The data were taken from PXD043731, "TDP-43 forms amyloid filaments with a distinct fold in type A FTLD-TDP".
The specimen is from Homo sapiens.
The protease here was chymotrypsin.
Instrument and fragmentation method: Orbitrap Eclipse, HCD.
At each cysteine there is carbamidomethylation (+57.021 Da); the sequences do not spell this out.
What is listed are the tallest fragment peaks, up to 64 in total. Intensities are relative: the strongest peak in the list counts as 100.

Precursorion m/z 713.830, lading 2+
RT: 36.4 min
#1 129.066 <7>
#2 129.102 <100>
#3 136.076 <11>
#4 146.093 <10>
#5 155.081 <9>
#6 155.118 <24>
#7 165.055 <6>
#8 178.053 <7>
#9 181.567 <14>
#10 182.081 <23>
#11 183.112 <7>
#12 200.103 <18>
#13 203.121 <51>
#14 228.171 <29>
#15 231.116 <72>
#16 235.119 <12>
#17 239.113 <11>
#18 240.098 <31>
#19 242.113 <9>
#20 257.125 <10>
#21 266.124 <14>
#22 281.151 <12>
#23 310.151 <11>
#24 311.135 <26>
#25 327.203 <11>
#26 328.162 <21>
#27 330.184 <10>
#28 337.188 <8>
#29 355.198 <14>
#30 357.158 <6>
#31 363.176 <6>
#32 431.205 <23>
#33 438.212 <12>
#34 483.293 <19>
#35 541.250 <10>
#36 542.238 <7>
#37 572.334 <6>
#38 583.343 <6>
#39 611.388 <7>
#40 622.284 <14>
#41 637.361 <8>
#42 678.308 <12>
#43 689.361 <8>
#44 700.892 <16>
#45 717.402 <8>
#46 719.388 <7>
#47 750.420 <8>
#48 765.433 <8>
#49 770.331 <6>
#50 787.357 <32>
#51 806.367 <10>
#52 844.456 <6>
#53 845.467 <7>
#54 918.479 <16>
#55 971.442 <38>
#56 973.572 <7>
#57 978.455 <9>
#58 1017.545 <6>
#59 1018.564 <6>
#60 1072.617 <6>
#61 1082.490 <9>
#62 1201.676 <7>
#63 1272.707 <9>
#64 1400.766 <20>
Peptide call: QQAQPSPMQHQF
Estimated confidence: probable, 90%
Theoretical neutral mass: 1425.6459 Da
Explained intensity: 27%
Backbone bonds with an ion: 5 of 11
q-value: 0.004
Organism: Homo sapiens
Precursor neutral mass: 1425.645 Da
Stretches of unproven order: P5-S6, P7-Q9, H10-F12
Fragment matches: 431.205: y3; 787.357: y6; 971.442: y8; 257.125: b2; 328.162: b3; 542.238: y4-NH3; 770.331: y6-NH3; 541.250: y9-H2O 2+; 239.113: b2-H2O; 240.098: b2-NH3; 310.151: b3-H2O; 311.135: b3-NH3; 438.212: b4-H2O; 978.455: b9-H2O; 357.158: PMQ internal; 678.308: PSPMQH internal